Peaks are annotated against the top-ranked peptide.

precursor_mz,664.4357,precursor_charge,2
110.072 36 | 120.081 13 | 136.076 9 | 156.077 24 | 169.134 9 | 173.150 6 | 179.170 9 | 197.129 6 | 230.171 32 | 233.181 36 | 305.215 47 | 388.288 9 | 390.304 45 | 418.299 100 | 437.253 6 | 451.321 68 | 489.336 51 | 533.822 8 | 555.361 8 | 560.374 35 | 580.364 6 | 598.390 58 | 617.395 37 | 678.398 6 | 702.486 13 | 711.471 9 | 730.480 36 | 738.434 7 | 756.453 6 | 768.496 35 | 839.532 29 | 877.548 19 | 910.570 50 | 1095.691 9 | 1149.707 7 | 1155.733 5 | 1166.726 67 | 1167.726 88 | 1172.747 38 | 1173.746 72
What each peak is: immonium F 120.081; intact tag 305.215; a1 390.304; b1 418.299; y1 451.321; b2 489.336; b3 560.374; y2 598.390; b4 617.395; a5 702.486; y3 711.471; b5 730.480; y4 768.496; y5 839.532; b6 877.548; y6 910.570
ID: [+304.2071]-IAAGIFK[+304.2071] (prob. 99%)
PTMs: a TMTpro tag on the N-terminus and a TMTpro tag on K7; Molecular formula: C51[13C]14H108N10[15N]4O14; Mass error: +3.6 ppm; Cleavages seen: 6 of 6; Source protein: BRO1 domain-containing protein BROX (BROX, Q5VW32); Location: 149-155; Precursor neutral mass: 1326.857 Da

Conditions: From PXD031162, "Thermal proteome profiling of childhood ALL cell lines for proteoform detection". The origin of the sample is Homo sapiens. The sample: material: cells; health: childhood B cell precursor acute lymphoblastic leukemia; extract: soluble protein after heat treatment; fraction: 55. The digest was prepared with trypsin. Precursors were fragmented using HCD; instrument: Q Exactive HF.